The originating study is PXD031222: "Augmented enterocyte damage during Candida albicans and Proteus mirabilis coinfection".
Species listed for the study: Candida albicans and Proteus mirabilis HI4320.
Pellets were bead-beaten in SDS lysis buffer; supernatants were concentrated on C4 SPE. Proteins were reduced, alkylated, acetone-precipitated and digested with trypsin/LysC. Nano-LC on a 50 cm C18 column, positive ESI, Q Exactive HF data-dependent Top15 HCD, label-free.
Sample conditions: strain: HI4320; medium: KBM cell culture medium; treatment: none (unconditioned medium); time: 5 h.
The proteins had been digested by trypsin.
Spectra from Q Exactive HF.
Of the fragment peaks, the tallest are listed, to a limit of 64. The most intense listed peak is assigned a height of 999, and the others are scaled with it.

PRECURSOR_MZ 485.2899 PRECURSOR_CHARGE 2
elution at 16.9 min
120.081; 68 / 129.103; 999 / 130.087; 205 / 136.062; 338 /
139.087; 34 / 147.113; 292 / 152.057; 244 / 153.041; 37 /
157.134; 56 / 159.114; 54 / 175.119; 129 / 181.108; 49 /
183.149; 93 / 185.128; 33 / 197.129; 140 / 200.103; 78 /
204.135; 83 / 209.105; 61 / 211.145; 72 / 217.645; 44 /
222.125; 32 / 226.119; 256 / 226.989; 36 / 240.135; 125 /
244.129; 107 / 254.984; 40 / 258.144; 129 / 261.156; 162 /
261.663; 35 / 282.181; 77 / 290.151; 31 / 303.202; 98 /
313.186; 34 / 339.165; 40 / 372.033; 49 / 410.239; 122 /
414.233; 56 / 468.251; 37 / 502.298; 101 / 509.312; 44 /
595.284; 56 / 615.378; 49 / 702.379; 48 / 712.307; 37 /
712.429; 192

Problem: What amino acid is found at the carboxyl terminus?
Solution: Lysine, symbol K.

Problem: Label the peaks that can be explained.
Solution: 147.113 (y1 +K), 204.135 (y2 +G), 303.202 (y3 +V), 502.298 (y5 +AQ), 615.378 (y6 +L), 712.429 (y7 +P), 258.144 (b2 +KE), 129.103 (y1-H2O), 130.087 (y1-NH3), 414.233 (y4-NH3), 240.135 (b2-H2O), 261.156 (b5-H2O++), 282.181 (int PLA), 313.186 (int LAQ), 410.239 (int PLAQ)

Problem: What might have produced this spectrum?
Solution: KEPLAQVGK - 99%

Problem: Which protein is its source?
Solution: Glutamate--cysteine ligase (gshA, B4EUV9, Proteus mirabilis), residues 399 to 407.